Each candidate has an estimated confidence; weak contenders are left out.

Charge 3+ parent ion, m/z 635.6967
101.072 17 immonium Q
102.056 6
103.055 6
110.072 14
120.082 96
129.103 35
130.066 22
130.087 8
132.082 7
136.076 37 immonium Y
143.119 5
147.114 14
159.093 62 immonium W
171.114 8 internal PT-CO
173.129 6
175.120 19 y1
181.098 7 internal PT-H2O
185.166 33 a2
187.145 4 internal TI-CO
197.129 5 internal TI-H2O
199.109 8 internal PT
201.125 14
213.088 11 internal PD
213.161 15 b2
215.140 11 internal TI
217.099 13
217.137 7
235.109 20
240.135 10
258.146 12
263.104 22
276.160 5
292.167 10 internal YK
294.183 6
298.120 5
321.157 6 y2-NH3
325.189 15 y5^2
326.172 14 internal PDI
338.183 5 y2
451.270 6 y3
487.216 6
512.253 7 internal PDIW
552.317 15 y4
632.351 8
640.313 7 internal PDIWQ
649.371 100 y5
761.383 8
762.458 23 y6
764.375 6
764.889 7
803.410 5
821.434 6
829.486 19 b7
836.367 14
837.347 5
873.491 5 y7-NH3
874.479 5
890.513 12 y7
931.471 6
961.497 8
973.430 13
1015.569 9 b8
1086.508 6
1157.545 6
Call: VLYKPDIWQLPTIYR
Conf.: confident
Modifications: none; Chemical formula: C93H141N21O22; Theoretical neutral mass: 1904.0560 Da; Precursor mass error: +6.4 ppm; Matched intensity: 53%; Bonds covered: 9 of 14; Protein: Prohibitin (PHB2, Q5AND0); Residues: 123-137; Protein's organism: Candida albicans; Measured neutral mass: 1904.068 Da; Residues the ladder does not order: V1-L2, Y3-I7
Apparently also in the isolation window: FDLGSLLALHGEGSTEEK (3+), giving y1 at 147.114 | b2 at 263.104 | y8 at 836.367 | y9 at 973.430 | y10 at 1086.508 | y11 at 1157.545

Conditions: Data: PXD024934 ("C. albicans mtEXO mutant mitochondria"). The sample comes from Candida albicans. For digestion, trypsin was used. Mass spectrometer: LTQ Orbitrap Elite. Fragmentation method: HCD.